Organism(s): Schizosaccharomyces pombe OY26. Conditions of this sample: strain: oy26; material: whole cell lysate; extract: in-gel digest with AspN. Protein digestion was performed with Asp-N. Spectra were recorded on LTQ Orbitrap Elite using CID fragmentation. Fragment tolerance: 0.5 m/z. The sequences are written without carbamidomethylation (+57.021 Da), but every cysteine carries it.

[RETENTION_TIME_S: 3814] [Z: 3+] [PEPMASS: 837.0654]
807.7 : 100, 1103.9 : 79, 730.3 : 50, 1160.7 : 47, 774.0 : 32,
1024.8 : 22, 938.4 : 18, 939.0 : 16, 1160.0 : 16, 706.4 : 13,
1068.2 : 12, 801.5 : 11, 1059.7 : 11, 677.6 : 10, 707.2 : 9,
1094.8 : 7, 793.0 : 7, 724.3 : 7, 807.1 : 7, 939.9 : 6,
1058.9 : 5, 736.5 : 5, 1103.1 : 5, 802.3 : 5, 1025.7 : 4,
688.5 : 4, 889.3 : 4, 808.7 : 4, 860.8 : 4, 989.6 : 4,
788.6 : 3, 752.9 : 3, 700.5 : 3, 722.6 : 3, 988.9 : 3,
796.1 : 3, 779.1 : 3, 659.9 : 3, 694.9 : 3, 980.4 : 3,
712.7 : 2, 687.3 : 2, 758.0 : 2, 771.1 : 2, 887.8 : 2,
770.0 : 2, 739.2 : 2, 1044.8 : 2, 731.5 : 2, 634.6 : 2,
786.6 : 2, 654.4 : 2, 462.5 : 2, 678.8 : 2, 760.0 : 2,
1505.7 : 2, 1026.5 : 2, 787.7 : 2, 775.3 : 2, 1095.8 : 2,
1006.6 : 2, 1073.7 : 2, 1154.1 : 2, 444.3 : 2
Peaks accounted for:
b20-H2O+++: 677.6
b13++: 688.5
b21-H2O+++: 706.4
y22-H2O+++ or b22-H2O+++: 730.3
b14++: 752.9
b23+++ or y16-H2O++: 774.0
b24-H2O+++: 801.5
b24+++ or b15-H2O++: 807.7
b18++: 938.4
b19++: 988.9
b20++: 1024.8
b21++: 1068.2
y22++ or b22++: 1103.9
b23++: 1160.0
Candidate: DSTEPKASEVDSEEKSGVTASAITA
P(correct): 99%
Mods: none; Monoisotopic mass: 2508.1715 Da; Precursor mass error: +1.1 ppm; Matched intensity: 62%; Bonds covered: 7 of 24; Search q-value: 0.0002; From protein: Single-stranded TG1-3 DNA-binding protein (tcg1, Q9HEQ9); Location: 325-349; Precursor neutral mass: 2508.174 Da; Stretches of unproven order: D1-E13, K15-V18, A22-I23, T24-A25